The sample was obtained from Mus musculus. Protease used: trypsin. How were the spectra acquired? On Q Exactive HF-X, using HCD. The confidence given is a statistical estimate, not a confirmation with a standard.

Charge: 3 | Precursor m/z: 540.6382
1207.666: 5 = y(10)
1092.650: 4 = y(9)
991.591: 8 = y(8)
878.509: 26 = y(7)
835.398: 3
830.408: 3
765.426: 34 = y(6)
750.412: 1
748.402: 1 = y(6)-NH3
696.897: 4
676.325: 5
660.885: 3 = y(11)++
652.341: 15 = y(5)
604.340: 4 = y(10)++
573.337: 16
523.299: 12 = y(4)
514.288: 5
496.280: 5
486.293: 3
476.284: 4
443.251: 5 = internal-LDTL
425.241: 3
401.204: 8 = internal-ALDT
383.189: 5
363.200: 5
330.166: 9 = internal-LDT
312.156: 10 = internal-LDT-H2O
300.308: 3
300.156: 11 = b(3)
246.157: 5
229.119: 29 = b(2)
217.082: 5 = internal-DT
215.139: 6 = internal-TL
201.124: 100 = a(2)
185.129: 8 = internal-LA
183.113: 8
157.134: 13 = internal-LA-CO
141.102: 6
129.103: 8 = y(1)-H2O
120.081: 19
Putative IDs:
  DLALDTLIIEYRGK	99%
PTMs: none
Chemical formula: C73H122N18O23
Theoretical neutral mass: 1618.8930 Da
Precursor mass error: -0.2 ppm
Intensity explained: 76%
Bond coverage: 9 of 13
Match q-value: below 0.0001
From protein: Histone-lysine N-methyltransferase SETD5 (Setd5, Q5XJV7)
Protein positions: 291-304